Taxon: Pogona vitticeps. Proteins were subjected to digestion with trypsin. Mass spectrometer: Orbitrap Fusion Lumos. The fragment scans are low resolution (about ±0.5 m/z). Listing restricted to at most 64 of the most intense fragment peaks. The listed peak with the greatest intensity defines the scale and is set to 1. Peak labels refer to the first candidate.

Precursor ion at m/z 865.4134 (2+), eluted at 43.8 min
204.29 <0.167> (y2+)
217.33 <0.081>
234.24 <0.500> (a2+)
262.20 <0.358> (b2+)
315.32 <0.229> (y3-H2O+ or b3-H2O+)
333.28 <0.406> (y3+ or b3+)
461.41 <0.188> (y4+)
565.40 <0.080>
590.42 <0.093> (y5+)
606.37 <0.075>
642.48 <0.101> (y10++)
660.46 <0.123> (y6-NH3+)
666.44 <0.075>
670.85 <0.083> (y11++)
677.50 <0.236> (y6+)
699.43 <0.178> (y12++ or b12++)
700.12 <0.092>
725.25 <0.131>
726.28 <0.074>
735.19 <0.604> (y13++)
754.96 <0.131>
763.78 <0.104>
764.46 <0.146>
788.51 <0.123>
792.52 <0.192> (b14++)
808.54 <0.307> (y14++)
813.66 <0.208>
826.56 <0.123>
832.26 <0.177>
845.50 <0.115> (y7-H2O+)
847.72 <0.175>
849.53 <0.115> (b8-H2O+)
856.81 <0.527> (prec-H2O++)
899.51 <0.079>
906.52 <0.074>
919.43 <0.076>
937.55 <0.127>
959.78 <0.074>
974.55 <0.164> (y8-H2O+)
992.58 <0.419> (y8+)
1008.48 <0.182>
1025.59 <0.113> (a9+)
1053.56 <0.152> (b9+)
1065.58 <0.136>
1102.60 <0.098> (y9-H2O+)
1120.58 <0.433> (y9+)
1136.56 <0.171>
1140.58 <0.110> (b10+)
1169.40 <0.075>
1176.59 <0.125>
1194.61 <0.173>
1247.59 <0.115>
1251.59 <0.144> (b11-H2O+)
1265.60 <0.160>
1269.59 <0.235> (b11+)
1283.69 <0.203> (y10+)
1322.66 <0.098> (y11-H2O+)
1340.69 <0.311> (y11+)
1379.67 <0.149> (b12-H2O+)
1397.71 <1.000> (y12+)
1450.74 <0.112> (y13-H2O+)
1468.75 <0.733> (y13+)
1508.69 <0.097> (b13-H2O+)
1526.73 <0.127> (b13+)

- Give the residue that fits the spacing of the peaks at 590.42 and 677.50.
  Observed 87.08, residue mass 87.03, matched to serine (S).

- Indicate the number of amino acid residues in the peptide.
  Residue count: 15.

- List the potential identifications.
  NFAGGYKEWSEKEGK, probability 99%

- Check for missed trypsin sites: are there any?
  2; cleavage was missed after K7 and K12.

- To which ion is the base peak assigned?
  At m/z 1397.71 the ion is y12+, which denotes the last 12 residues (GGYKEWSEKEGK), charge 1+.